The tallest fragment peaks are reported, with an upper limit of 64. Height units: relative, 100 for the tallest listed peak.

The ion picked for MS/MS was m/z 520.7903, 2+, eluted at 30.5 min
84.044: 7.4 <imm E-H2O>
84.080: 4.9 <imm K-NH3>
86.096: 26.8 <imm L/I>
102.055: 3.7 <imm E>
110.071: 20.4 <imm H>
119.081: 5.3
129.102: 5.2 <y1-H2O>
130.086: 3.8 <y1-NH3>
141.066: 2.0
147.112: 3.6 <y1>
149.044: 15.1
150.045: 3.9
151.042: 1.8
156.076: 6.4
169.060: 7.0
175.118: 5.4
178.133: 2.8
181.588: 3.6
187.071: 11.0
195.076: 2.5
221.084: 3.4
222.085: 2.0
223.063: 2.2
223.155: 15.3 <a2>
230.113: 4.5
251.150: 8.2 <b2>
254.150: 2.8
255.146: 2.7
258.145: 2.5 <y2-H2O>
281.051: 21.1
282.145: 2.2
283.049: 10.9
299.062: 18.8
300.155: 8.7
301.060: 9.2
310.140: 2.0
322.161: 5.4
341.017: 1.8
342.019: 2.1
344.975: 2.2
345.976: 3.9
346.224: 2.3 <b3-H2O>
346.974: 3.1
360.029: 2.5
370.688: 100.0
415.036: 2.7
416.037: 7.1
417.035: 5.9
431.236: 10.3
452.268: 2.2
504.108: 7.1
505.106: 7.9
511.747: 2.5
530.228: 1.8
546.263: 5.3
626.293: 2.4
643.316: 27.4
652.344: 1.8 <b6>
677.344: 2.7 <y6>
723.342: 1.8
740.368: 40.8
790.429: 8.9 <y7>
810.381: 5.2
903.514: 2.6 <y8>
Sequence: HIISSNLEK - fair
Measured neutral mass: 1039.566 Da

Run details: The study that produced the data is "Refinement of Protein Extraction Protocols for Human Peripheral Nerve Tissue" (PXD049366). Source organism: Homo sapiens. Tissue lysed in 8 M urea and/or RIPA buffer (Bioruptor or Bullet Blender), reduced with DTT, alkylated with IAA, ethanol precipitated, Lys-C/trypsin digested; nanoLC C18 on Orbitrap Eclipse, positive DDA, HCD. Sample details: material: sural nerve tissue, fresh frozen; extract: RIPA buffer then 8 M urea, Bullet Blender; dose: 10000 µg tissue. The proteins underwent trypsin digestion. These are HCD spectra acquired on Orbitrap Eclipse.